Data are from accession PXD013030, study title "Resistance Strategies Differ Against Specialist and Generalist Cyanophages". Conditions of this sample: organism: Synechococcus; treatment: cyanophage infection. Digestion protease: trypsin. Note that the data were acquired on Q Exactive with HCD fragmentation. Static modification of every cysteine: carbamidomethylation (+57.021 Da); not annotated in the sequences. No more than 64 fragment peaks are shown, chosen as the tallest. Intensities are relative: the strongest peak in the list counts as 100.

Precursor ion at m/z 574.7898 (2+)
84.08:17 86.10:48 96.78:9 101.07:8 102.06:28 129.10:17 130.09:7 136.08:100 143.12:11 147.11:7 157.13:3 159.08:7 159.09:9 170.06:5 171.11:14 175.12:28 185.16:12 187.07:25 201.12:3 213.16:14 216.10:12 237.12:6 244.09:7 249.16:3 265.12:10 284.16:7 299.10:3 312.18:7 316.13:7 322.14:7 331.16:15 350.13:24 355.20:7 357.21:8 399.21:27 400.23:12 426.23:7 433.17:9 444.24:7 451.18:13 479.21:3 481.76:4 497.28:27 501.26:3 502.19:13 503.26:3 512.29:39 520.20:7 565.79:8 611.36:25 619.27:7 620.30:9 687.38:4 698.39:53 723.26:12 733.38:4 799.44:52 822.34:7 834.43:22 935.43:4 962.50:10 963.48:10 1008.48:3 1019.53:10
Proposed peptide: [+42.0106]-SGYTSVISHR
Confidence: 0.90
Formula: C49H77N15O17
Precursor mass error: +2.5 ppm
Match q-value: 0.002
Neutral mass: 1147.565 Da
Order taken from the database: none
Assignments: {"L/I immonium": 86.10, "a(1)": 102.06, "Y immonium": 136.08, "a(2)": 159.08, "y(1)": 175.12, "internal VI-CO": 185.16, "b(2)": 187.07, "internal IS": 201.12, "internal VI": 213.16, "internal YT-CO": 237.12, "internal YT": 265.12, "y(2)": 312.18, "a(3)": 322.14, "b(3)": 350.13, "y(3)": 399.21, "y(7)^2": 400.23, "b(4)-H2O": 433.17, "b(4)": 451.18, "y(8)^2": 481.76, "y(9)-H2O^2": 501.26, "y(4)": 512.29, "b(5)-H2O": 520.20, "precursor-H2O^2": 565.79, "y(5)": 611.36, "b(6)-H2O": 619.27, "y(6)": 698.39, "y(7)": 799.44, "y(8)": 962.50, "y(9)": 1019.53}